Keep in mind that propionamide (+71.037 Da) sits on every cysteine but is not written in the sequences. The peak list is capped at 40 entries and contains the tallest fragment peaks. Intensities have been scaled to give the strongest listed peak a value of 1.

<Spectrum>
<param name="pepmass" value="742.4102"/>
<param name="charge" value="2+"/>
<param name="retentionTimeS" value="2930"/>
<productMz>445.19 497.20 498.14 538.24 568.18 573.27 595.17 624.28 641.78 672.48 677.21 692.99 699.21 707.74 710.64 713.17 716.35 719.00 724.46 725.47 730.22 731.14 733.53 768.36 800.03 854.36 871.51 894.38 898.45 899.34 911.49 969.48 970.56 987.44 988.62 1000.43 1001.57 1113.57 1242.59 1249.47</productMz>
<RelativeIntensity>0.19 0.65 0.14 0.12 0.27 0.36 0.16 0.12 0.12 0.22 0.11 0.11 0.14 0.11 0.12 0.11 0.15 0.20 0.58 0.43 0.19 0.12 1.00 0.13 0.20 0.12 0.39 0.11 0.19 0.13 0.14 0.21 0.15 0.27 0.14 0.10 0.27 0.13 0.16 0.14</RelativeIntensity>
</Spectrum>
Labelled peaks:
445.19 y4
573.27 y5 +Q
672.48 y6 +V
871.51 y8 +QA
1000.43 y9 +E
1113.57 y10 +L
1242.59 y11 +E
911.49 b8
894.38 b8-NH3
733.53 precursor-H2O++
Best hit: QIELEQAVQNIAK
Confidence: 99%
Theoretical neutral mass: 1482.8042 Da; Mass error: +1.1 ppm; Matched intensity: 32%; Bond coverage: 7 of 12; Protein match: Msx2-interacting protein (Spen, Q62504); Residues: 2176-2188; Organism: Mus musculus; Observed mass: 1482.806 Da

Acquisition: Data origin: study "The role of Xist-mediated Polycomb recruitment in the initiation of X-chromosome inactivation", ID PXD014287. The sample under study is from Mus musculus. Conditions of this sample: strain: male embryonic stem cells, Xist-TetOP; material: differentiating embryonic stem cells; treatment: doxycycline (Xist induction); dose: 1.5 µg/ml; time: day 3 of differentiation; medium: LIF withdrawal differentiation medium (DMEM, 10% FBS); extract: Xist ChIRP pull-down, SDS-PAGE separated. Digestion: trypsin. Acquisition instrument: LTQ Orbitrap Velos. Fragment masses are of low resolution, good to about 0.5 m/z.